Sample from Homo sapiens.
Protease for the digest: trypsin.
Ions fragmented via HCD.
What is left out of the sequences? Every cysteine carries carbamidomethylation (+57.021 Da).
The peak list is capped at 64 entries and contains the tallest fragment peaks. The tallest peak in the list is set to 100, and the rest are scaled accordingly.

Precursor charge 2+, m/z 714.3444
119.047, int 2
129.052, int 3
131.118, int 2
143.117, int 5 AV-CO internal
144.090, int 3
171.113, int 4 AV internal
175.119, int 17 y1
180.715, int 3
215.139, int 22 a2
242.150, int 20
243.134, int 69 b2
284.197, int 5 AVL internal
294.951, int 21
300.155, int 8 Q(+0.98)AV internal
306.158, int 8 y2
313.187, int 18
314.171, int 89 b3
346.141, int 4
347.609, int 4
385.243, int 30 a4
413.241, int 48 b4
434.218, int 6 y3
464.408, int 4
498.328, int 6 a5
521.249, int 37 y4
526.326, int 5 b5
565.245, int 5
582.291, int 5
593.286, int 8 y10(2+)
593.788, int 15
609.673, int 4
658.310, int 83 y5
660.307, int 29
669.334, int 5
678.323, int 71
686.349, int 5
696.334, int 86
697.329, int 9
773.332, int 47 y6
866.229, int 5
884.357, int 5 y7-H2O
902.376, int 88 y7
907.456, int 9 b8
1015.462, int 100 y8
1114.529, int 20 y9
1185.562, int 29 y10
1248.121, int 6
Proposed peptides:
  IQ(+0.98)AVLEDHSQMR, probability 90%
Mods: deamidation on Q2
Chemical formula: C59H98N18O21S
Theoretical neutral mass: 1426.6875 Da
Matched intensity: 69%
Backbone bonds with an ion: 10 of 11
Source protein: Telomerase-binding protein EST1A (SMG6, Q86US8)
Residues: 1226-1237
Precursor neutral mass: 1426.674 Da
Stretches of unproven order: I1-Q2